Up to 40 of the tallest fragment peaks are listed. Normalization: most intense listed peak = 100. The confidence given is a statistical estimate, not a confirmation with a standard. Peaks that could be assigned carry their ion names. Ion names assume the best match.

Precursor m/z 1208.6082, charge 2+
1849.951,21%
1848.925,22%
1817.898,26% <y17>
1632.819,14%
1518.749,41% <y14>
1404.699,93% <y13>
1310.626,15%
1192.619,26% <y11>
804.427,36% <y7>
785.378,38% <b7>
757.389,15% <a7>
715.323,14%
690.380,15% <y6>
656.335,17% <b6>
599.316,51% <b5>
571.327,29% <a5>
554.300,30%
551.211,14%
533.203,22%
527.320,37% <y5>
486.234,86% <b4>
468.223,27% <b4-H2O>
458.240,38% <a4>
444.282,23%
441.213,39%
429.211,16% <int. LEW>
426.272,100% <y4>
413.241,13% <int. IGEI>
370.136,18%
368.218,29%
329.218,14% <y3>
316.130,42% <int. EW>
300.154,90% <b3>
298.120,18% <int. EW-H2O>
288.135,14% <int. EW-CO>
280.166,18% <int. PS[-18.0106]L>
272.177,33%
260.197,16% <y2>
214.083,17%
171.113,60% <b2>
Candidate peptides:
* GLEWIGEINPDSSTINYTPS[-18.0106]LK, probability 85%
Monoisotopic mass: 2415.1958 Da
Explained intensity: 76%
Measured neutral mass: 2415.202 Da

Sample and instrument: Digest: trypsin. Fragment spectra were generated by HCD and measured on Q Exactive HF.